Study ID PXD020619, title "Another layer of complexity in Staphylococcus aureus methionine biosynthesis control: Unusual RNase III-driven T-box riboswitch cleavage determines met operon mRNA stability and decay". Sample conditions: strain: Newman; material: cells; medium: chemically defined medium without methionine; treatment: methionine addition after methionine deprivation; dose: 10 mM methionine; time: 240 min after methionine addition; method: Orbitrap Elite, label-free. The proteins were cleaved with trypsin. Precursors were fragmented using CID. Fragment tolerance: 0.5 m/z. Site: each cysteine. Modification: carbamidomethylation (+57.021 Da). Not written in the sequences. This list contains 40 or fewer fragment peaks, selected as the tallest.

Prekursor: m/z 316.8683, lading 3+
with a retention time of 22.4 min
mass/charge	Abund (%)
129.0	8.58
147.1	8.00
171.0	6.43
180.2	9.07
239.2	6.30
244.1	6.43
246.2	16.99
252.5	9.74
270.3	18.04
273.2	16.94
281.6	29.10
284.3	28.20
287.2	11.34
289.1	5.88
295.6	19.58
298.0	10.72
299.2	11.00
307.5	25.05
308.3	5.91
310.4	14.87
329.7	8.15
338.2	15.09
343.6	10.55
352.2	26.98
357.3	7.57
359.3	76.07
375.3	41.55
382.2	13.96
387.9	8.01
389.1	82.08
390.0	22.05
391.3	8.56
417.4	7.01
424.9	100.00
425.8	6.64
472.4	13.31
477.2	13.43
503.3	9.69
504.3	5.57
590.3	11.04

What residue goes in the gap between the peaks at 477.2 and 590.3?
The separation is 113.1, consistent with leucine or isoleucine (L/I) at residue mass 113.1.

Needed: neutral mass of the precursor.
Using (m/z − 1.00728) × 3, the mass is 947.583 Da.

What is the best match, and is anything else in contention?
  GKYQILVK	99%

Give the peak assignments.
147.1: y1 | 246.2: y2 | 359.3: y3 | 180.2: y3²⁺ | 472.4: y4 | 382.2: y6²⁺ | 477.2: b4 | 239.2: b4²⁺ | 590.3: b5 | 295.6: b5²⁺ | 352.2: b6²⁺ | 129.0: y1-H2O

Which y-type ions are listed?
y1, y2, y3, y4 and y6.

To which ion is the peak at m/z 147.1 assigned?
At m/z 147.1 the ion is y1, which denotes the last residue (K), charge 1+.

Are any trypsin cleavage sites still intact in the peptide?
Count: 1. Location: after K2.